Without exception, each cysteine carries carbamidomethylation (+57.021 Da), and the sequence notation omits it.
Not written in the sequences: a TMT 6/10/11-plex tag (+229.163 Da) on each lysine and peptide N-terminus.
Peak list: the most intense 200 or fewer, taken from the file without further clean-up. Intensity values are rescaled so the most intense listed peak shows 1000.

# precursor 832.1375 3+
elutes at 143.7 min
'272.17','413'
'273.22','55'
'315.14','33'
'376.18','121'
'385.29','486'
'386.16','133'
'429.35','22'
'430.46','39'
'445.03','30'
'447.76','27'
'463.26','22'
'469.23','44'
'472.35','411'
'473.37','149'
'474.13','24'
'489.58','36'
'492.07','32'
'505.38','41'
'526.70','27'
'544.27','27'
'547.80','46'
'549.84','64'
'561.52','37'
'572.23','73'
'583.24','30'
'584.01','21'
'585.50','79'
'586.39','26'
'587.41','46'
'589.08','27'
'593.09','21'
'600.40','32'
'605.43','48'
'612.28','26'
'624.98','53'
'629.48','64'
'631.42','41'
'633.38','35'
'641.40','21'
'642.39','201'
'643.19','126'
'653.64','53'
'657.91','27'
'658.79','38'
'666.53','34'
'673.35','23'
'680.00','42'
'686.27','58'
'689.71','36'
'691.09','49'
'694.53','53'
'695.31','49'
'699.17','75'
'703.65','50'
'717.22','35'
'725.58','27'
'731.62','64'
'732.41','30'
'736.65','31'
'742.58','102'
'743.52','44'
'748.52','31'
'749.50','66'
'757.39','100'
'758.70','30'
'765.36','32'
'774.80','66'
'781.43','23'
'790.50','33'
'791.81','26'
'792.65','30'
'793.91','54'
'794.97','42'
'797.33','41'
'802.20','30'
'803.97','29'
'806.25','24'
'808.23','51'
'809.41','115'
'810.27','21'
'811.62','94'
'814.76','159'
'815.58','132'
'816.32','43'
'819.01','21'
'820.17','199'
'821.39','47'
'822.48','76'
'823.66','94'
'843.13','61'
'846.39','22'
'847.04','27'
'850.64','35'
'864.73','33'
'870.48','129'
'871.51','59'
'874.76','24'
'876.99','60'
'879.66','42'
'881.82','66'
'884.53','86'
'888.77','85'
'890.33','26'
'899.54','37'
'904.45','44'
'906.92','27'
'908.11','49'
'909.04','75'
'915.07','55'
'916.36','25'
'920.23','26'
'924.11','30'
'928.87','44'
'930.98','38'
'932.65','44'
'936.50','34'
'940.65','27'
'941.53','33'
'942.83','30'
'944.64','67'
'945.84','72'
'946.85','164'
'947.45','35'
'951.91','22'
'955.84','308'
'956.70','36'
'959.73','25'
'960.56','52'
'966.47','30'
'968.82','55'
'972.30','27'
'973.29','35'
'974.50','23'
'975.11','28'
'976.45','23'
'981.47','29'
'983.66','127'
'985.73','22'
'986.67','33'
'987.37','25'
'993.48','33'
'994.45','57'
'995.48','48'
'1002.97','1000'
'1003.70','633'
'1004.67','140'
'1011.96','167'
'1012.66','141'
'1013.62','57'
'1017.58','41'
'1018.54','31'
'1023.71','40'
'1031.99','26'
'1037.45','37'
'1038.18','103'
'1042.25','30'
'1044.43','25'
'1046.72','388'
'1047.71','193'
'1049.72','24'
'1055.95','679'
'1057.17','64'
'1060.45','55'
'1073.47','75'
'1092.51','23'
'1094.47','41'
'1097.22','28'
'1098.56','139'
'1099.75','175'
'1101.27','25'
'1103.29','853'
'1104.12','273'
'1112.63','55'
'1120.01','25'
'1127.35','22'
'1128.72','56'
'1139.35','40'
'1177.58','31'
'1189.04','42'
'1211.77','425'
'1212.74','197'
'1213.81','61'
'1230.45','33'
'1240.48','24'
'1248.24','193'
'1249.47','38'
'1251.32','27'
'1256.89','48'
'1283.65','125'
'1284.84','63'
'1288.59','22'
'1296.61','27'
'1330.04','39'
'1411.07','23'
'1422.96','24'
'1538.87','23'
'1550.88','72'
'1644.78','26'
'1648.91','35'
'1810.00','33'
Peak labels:
272.17: y2
385.29: y3
472.35: y4
1283.65: y11
642.39: y11++
629.48: b4
742.58: b5
870.48: b6
983.66: b7
1098.56: b8
1211.77: b9
1550.88: b12
955.84: b15++
1011.96: b16++
1055.95: b17++
1002.97: b16-H2O++
1046.72: b17-H2O++
1103.29: b18-H2O++
386.16: y3 iso1
473.37: y4 iso1
743.52: b5 iso1
871.51: b6 iso1
1212.74: b9 iso1
1284.84: y11 iso1
Suggested sequence: TLQGLQLDLPLEEETLSLPR (confidence 0.99)
Mods: only the fixed ones | Precursor mass error: +0.5 ppm | Explained intensity: 42% | Bonds covered: 11 of 19 | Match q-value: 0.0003 | Protein match: Laminin subunit beta-3 (LAMB3, Q13751) | Species: Homo sapiens | Precursor neutral mass: 2493.391 Da | Residues whose order the peaks leave open: T1-G4, P10-E12, E13-T15, P19-R20

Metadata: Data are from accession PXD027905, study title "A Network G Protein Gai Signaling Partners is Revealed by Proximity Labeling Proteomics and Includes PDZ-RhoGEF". The specimen is from Homo sapiens. Protein cleavage by trypsin. Fragmentation by CID; spectra measured on Orbitrap Fusion. Low-resolution MS/MS; allow 0.5 m/z on fragment masses.